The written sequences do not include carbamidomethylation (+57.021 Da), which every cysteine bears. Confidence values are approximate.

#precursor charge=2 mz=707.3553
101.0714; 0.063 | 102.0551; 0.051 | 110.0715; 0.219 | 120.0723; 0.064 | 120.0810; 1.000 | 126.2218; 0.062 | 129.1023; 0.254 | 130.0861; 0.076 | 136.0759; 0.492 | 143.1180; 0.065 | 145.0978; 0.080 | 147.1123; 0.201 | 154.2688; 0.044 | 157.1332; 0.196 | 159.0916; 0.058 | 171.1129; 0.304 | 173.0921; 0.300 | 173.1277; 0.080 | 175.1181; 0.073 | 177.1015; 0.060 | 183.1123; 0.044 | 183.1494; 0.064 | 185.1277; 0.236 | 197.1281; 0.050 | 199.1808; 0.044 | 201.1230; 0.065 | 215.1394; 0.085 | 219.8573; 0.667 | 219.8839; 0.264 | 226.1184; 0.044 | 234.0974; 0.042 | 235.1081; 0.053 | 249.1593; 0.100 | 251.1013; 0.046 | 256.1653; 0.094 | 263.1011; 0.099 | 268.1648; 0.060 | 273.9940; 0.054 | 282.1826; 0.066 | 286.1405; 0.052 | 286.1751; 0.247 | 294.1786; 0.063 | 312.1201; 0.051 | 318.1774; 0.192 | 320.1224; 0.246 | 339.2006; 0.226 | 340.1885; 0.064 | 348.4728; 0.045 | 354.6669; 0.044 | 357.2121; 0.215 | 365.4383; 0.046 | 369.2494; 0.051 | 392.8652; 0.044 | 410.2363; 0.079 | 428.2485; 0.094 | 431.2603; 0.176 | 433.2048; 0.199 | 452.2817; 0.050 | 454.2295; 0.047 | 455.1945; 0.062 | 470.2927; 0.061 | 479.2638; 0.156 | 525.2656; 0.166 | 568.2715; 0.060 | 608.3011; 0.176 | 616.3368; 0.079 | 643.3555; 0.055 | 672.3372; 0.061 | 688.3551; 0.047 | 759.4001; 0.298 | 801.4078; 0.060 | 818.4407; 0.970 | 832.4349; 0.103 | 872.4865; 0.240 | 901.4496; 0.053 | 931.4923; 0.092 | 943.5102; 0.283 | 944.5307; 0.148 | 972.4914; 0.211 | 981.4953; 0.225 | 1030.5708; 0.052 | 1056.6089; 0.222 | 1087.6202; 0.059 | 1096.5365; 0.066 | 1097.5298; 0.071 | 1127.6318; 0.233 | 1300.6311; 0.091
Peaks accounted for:
  147.1123 y1
  294.1786 y2
  479.2638 y4
  608.3011 y5
  818.4407 y7
  981.4953 y8
  1096.5365 y9
  1300.6311 y11
  171.1129 b2
  318.1774 b3
  433.2048 b4
  129.1023 y1-H2O
  130.0861 y1-NH3
  801.4078 y7-NH3
  143.1180 a2
  320.1224 internal GFD
  340.1885 internal PIE
  454.2295 internal PIEN
  525.2656 internal PIENA
  672.3372 internal PIENAF
  102.0551 imm(E)
  120.0810 imm(F)
  136.0759 imm(Y)
Plausible peptides:
1. IGFDYPIENAFK [0.99]
Mods: none
Precursor mass error: -1.1 ppm
Share of listed intensity explained: 42%
Bond coverage: 9 of 11
Source protein: Probable cytochrome P450 12e1, mitochondrial (Cyp12e1, Q9VGZ0)
Location: 491-502
Species: Drosophila melanogaster
Residues whose order the peaks leave open: P6-I7, N9-A10
Probably mixed in: TAIALAIAQELGNK/2 at m/z 706.91, with b2 173.0921, b3 286.1751, b4 357.2121, y4 431.2603, b5 470.2927, y6 688.3551, y7 759.4001, y8 872.4865, y11 1127.6318

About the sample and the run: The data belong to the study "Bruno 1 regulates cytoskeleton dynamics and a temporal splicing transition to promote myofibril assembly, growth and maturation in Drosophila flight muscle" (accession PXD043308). The sample is from Drosophila melanogaster. Sample details: material: flight muscle. Protease used: trypsin. Data were collected with HCD fragmentation on Q Exactive HF.